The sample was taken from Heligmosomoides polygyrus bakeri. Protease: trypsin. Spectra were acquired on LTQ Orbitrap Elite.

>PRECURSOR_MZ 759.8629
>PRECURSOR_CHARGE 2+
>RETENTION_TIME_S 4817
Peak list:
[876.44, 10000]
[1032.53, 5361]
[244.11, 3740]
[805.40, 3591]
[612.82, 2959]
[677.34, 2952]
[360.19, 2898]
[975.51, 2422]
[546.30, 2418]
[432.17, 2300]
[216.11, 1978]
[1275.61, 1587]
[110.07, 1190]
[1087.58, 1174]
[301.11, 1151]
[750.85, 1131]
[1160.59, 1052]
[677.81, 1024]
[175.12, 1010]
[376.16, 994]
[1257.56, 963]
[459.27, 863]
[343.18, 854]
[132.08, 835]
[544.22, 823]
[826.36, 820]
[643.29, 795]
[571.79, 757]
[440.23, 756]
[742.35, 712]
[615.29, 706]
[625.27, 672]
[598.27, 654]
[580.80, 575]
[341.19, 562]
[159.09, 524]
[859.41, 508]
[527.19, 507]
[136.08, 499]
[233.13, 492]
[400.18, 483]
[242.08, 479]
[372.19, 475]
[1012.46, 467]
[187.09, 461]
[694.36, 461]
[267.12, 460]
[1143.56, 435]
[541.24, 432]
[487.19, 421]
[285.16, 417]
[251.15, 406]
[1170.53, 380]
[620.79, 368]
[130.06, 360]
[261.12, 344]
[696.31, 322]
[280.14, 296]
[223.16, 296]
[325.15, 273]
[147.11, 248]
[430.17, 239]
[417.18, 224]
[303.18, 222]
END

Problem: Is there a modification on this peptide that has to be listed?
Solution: No, none to report.

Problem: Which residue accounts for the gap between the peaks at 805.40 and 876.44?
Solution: A gap of 71.04 fits alanine (A), residue mass 71.04.

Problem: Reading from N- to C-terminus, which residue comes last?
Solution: Arginine, i.e. R.

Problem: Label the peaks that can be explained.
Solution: y8+ = 876.44, y10+ = 1032.53, b2+ = 244.11, y7+ = 805.40, y6+ = 677.34, y9+ = 975.51, y5+ = 546.30, a2+ = 216.11, y12+ = 1275.61, int(DQG) = 301.11, precursor-H2O++ = 750.85, y11+ = 1160.59, y1+ = 175.12, y4+ = 459.27, b5+ = 544.22, b6+ = 643.29, y11-H2O++ = 571.79, a6+ = 615.29, b6-H2O+ = 625.27, y11++ = 580.80, imm W = 159.09, y8-NH3+ = 859.41, b5-NH3+ = 527.19, int(DQGV) = 400.18, int(SVGQ) = 372.19, y11-NH3+ = 1143.56, b4+ = 487.19, int(QGV) = 285.16, b7-H2O+ = 696.31, y2+ = 303.18

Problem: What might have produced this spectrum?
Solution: GWDQGVAQMSVGQR
Match confidence: confident, 99%

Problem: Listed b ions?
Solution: b2, b4, b5 and b6.

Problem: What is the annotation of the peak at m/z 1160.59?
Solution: The ion y11+ accounts for m/z 1160.59: the last 11 residues (QGVAQMSVGQR), charge 1+.

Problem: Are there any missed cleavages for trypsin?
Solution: No.